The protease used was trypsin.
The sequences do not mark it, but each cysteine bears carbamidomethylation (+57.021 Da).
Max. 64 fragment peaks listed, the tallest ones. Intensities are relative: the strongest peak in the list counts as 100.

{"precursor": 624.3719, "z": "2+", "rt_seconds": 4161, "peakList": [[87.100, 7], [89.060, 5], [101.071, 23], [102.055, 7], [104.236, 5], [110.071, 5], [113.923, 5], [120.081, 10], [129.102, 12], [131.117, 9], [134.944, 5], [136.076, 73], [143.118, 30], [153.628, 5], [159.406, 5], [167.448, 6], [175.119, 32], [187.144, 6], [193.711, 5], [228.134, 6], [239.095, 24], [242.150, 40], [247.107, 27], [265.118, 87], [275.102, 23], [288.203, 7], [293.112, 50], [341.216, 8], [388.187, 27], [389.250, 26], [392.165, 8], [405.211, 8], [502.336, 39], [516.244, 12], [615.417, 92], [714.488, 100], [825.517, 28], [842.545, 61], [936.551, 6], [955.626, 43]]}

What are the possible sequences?
EYLQVLLTLR
Est. probability: 99%

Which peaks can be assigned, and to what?
714.488 y(6), 615.417 y(5), 265.118 a(2), 136.076 imm Y, 842.545 y(7), 293.112 b(2), 955.626 y(8), 242.150 internal LQ, 502.336 y(4), 175.119 y(1), 825.517 y(7)-NH3, 388.187 b(3)-H2O, 389.250 y(3), 275.102 b(2)-H2O, 101.071 imm Q, 516.244 b(4)-H2O, 405.211 internal YLQ, 341.216 internal LQV, 288.203 y(2), 102.055 a(1), 228.134 internal QV

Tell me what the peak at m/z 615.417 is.
Peak at m/z 615.417, assigned y(5): the last 5 residues (LLTLR), charge 1+.

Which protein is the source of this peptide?
site-specific DNA-methyltransferase (adenine-specific) (AA973_06740, A0A1A9H9W2, Helicobacter pylori), residues 502 to 511; it is shared, with other genes numbering 2.

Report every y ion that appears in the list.
y1, y2, y3, y4, y5, y6, y7 and y8.

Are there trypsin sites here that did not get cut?
It has none.